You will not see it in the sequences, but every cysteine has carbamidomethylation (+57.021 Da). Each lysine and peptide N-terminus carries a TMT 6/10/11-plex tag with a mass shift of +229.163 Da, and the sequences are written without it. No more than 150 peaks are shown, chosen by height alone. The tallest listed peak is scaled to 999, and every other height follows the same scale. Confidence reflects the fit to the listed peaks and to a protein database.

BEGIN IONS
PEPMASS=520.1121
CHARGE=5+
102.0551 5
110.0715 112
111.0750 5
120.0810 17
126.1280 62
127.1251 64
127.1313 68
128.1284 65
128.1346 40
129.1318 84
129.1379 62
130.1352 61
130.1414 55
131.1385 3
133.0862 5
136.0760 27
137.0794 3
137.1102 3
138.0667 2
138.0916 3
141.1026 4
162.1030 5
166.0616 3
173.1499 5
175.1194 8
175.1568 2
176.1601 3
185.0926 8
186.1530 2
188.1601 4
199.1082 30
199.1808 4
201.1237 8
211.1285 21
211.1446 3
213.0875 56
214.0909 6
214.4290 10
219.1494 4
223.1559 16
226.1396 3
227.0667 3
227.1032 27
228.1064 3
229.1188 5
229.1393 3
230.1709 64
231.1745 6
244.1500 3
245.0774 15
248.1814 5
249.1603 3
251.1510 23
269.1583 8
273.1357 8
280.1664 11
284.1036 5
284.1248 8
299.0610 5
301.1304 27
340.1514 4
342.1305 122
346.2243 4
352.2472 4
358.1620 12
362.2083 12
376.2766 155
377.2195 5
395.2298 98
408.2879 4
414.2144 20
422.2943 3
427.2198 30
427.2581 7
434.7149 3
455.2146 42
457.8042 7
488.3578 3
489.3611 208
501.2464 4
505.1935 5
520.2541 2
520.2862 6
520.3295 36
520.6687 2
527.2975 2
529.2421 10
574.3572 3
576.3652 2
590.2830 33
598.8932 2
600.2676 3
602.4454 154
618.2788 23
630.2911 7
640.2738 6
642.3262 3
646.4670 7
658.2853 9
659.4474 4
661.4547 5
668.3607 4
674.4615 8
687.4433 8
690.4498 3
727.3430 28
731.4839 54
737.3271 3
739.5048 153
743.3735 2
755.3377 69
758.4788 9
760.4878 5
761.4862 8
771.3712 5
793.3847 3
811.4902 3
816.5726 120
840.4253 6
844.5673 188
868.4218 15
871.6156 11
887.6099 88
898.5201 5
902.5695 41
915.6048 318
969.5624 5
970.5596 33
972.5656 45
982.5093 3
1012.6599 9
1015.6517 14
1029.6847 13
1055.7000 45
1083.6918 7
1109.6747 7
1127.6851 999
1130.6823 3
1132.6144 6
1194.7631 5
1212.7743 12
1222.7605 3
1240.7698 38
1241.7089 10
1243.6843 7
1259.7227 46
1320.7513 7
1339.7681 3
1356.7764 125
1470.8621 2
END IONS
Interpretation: SKGLAPDLPEDLYHLIK [99%]
Calculated monoisotopic mass: 2595.5245 Da
Share of listed intensity explained: 84%
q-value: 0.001
From protein: Small ribosomal subunit protein uS15 (RPS13, P62277)
Residues: 77-93
Order not shown by the fragments: S1-K2
Fragment annotation: y1 = 376.2766, y2 = 489.3611, y3 = 602.4454, y4 = 739.5048, y5 = 902.5695, y6 = 1015.6517, y7 = 1130.6823, y8 = 1259.7227, y9 = 1356.7764, b2 = 674.4615, b3 = 731.4839, b4 = 844.5673, b5 = 915.6048, b6 = 1012.6599, b7 = 1127.6851, b8 = 1240.7698, y8-H2O = 1241.7089, b7-H2O = 1109.6747, b8-H2O = 1222.7605, a2 = 646.4670, a4 = 816.5726, a5 = 887.6099, a8 = 1212.7743, internal PD-CO = 185.0926, internal PE-CO = 199.1082, internal DL-CO = 201.1237, internal LP = 211.1446, internal PD = 213.0875, internal HL-CO = 223.1559, internal ED-H2O = 227.0667, internal PE = 227.1032, internal DL = 229.1188, internal ED = 245.0774, internal HL = 251.1510, internal YH-CO = 273.1357, internal APD = 284.1248, internal YH = 301.1304, internal EDL-H2O = 340.1514, internal PED = 342.1305, internal EDL = 358.1620, internal LYH = 414.2144, internal DLPE = 455.2146, internal LYHL = 527.2975, internal DLYH = 529.2421, internal PEDLY = 618.2788, internal PEDLYH = 755.3377, imm. E = 102.0551, imm. H = 110.0715, imm. Y = 136.0760, whole tag = 230.1709, reporter = 126.1280, reporter = 127.1251, reporter = 127.1313, reporter = 128.1284, reporter = 128.1346, reporter = 129.1318, reporter = 129.1379, reporter = 130.1352, reporter = 130.1414, reporter = 131.1385, imm. H M+1 = 111.0750, imm. Y M+1 = 137.0794, internal PD M+1 = 214.0909, internal PE M+1 = 228.1064, whole tag M+1 = 231.1745

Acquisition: Organism(s): Homo sapiens. The sample: strain: iPSC line with NKX2-1 GFP and SFTPC tdTomato reporters; material: iPSC-derived alveolar epithelial type 2 cells; genotype: doxycycline-inducible KRAS G12D in AAVS1; extract: whole proteome; tmt mix: doxycycline vs vehicle. Digestion was done with trypsin. Source instrument: Q Exactive HF-X. Fragment peaks have been charge-reduced to 1+ wherever their charge could be determined.